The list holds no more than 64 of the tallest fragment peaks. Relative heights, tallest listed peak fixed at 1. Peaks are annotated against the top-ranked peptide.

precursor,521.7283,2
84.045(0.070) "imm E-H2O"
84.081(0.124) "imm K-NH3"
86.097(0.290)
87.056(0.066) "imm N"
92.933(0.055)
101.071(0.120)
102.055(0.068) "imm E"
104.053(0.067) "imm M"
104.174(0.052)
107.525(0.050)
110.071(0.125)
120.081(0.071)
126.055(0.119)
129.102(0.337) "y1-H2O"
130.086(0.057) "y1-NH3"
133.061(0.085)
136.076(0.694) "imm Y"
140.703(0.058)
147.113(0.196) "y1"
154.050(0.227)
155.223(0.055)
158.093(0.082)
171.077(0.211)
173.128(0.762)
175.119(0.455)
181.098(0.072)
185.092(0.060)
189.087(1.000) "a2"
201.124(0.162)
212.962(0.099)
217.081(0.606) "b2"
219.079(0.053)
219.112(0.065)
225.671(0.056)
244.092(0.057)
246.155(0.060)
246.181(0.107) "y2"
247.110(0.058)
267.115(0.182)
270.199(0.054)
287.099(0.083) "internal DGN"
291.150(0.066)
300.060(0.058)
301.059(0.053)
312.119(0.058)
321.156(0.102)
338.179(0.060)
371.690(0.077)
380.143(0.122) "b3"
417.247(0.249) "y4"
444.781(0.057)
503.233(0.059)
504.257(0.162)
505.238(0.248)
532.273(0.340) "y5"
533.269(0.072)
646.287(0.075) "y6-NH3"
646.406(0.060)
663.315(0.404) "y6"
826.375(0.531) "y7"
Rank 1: SEYMDGNVK (confidence 0.99)
Calculated monoisotopic mass: 1041.4437 Da
Error: -1.6 ppm
Matched intensity: 51%
Bond coverage: 6 of 8
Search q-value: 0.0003
From protein: Aminopeptidase N (ANPEP, P79098)
Location: 193-201
Taxon: Bos taurus
Residues the ladder does not order: S1-E2, G6-N7

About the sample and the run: Source organism: Bos taurus. Sample details: strain: German Holstein; material: kidney cortex and medulla; medium: total mixed ration, 15% crude protein. The protease here was trypsin. Mass spectrometer used: Q Exactive HF.